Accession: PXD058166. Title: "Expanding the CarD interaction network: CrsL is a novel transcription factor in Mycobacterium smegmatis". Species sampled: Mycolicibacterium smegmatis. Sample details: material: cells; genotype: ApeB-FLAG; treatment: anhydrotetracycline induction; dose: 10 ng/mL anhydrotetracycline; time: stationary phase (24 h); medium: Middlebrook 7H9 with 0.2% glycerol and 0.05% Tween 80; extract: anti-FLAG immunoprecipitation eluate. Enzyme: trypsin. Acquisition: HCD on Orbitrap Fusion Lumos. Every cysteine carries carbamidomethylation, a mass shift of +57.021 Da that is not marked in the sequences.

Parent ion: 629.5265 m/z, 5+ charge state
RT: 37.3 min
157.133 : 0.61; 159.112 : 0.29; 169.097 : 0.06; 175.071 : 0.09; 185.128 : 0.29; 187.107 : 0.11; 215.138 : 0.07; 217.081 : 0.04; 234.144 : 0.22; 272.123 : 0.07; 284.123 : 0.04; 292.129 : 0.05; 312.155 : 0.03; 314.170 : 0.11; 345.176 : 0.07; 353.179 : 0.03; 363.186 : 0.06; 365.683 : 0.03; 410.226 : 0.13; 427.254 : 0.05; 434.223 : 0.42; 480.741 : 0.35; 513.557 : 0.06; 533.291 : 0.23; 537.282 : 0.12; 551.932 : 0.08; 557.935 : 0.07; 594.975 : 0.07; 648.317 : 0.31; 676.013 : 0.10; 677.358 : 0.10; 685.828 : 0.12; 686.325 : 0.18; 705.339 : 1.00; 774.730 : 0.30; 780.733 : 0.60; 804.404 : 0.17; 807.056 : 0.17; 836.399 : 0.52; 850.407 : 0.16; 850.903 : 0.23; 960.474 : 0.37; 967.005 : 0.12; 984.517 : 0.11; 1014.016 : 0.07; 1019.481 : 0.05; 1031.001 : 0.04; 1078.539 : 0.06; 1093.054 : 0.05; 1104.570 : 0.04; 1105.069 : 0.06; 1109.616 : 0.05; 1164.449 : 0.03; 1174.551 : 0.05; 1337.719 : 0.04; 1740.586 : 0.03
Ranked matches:
1. AIELAGLKPTDIDHVNAHATGTNVGDVAESK, 90%
Modifications: none; Molecular formula: C134H219N39O48; Theoretical neutral mass: 3142.5895 Da; Explained intensity: 50%; Backbone bonds with an ion: 13 of 30; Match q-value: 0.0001; Taxon: Mycolicibacterium smegmatis; Precursor neutral mass: 3142.596 Da; Stretches of unproven order: A1-I2, A5-K8, P9-D11, I12-D13, H14-N23, S30-K31
Annotated peaks: 705.339 [y7]; 157.133 [a2]; 780.733 [b23^3]; 434.223 [y4]; 648.317 [y6]; 185.128 [b2]; 533.291 [y5]; 234.144 [y2]; 804.404 [y8]; 314.170 [b3]; 345.176 [y3-18]; 272.123 [int(VGD)]; 1105.069 [b22-17^2]; 363.186 [y3]; 427.254 [b4]; 1109.616 [b11]; 1174.551 [y23^2]; 217.081 [int(TD)]; 1104.570 [b22-18^2]; 1337.719 [b13]